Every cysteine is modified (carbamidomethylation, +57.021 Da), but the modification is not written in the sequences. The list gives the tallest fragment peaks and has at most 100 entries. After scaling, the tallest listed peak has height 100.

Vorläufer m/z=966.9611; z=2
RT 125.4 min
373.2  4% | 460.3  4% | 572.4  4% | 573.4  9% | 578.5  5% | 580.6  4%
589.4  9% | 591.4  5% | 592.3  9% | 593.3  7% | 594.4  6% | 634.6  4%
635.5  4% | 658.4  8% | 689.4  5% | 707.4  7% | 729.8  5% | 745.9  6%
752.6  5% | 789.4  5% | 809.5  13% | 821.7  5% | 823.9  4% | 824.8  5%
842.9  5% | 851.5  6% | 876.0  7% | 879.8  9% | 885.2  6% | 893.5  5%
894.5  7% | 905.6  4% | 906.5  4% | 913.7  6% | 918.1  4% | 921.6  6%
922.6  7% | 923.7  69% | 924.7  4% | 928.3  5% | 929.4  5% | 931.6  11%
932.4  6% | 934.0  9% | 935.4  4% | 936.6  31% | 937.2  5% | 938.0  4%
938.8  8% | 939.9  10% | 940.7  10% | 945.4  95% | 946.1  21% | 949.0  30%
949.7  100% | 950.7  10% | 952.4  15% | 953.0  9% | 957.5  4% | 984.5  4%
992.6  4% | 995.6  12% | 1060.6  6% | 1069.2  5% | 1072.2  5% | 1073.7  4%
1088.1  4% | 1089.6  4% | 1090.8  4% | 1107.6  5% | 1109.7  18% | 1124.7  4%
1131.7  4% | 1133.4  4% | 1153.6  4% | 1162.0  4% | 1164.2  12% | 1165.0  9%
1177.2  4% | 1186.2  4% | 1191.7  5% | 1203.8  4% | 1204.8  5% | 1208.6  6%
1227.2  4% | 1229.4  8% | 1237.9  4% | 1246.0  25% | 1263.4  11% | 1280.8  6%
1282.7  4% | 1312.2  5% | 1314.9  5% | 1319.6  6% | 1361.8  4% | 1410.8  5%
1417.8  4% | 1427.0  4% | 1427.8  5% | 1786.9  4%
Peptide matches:
#1 FTEGAFK[Carbamyl]NWGYELAEK	toss-up, 40%
Peak assignments: y5-NH3 at 572.4 | y5 at 589.4 | y6 at 752.6 | y7 at 809.5 | y15^2 at 893.5 | b8-NH3 at 921.6 | y8 at 995.6 | b9-NH3 at 1107.6 | y9 at 1109.7 | b9 at 1124.7 | y10 at 1280.8 | y11-NH3 at 1410.8 | y11 at 1427.8 | b15 at 1786.9

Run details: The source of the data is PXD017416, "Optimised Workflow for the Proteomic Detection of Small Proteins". The sample comes from Bacillus subtilis subsp. subtilis str. 168. Experimental condition: strain: 168 trp+; material: cells; extract: Lys-C digest; method: LTQ Orbitrap Elite, CID. Ion dissociation was performed by CID. MS2 resolution: low (0.5 m/z tolerance).